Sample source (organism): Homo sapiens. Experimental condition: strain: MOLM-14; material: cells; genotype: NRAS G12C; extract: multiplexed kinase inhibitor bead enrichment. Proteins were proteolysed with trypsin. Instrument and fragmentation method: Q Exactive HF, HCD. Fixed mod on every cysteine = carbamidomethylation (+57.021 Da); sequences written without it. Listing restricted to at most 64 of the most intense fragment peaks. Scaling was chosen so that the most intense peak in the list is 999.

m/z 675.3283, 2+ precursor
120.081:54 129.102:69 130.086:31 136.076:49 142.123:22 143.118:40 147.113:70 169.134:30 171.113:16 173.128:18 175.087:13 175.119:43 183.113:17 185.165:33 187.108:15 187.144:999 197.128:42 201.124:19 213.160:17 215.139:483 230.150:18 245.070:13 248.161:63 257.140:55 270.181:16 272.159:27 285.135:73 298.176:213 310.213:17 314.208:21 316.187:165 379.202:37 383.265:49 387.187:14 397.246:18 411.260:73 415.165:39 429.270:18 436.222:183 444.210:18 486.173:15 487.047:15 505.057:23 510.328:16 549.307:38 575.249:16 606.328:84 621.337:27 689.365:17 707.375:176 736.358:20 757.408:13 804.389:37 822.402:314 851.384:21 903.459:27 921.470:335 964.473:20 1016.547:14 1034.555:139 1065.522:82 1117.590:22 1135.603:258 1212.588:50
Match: HFTIDDFEIGR - probable, 90%
PTMs: none | Molecular formula: C61H88N16O19 | Precursor error: +0.7 ppm | Backbone bonds with an ion: 7 of 10 | Organism: Homo sapiens | Measured neutral mass: 1348.642 Da | Order not shown by the fragments: F7-G10
Explained peaks: 1065.522 -> y9, 285.135 -> b2, 257.140 -> a2, 120.081 -> immonium F, 1212.588 -> y10, 175.119 -> y1, 621.337 -> y5, 851.384 -> y7, 736.358 -> y6, 964.473 -> y8